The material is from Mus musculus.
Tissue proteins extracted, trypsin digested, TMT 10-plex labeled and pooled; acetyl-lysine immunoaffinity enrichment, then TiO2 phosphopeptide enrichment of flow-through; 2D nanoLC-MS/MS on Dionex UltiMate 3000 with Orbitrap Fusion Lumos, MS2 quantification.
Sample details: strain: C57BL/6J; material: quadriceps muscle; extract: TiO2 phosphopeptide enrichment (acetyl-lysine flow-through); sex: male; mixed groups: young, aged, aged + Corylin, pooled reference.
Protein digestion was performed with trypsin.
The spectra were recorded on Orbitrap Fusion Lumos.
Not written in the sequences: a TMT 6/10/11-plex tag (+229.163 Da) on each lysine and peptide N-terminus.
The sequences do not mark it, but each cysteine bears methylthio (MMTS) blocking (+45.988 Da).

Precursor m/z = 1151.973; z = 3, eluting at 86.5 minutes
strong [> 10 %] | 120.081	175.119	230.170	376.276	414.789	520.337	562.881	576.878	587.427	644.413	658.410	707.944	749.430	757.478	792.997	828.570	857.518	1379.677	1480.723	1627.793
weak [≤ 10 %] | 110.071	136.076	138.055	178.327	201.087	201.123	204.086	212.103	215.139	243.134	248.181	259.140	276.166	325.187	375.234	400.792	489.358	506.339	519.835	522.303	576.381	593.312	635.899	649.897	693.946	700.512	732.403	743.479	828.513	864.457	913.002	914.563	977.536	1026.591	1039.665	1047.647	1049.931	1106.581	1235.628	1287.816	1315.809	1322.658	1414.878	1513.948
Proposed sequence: KLQPNLYVVAELFTGSEELDNIFVTR - secure
Elemental formula: C153[13C]8H255N35[15N]2O46 | Measured neutral mass: 3452.897 Da | Stretches of unproven order: P4-N5, N21-I22
Peak annotations:
immonium F: 120.081
immonium Y: 136.076
y1: 175.119
internal AE: 201.087
internal VT: 201.123
internal PN: 212.103
internal EL-CO: 215.139
whole tag: 230.170
internal EL: 243.134
y2-NH3: 259.140
y2: 276.166
internal PNL: 325.187
y3: 375.234
b3(2+): 414.789
b5(2+): 520.337
y4: 522.303
b6(2+): 576.878
b1: 587.427
b7-NH3(2+): 649.897
b7(2+): 658.410
b2: 700.512
b8(2+): 707.944
y6-NH3: 732.403
y6: 749.430
b9(2+): 757.478
b10(2+): 792.997
b3: 828.570
b11(2+): 857.518
y7: 864.457
y8: 977.536
b5: 1039.665
y9: 1106.581
y10: 1235.628
a7: 1287.816
b7: 1315.809
y11: 1322.658
y12: 1379.677
b8: 1414.878
y13: 1480.723
b9: 1513.948
y14: 1627.793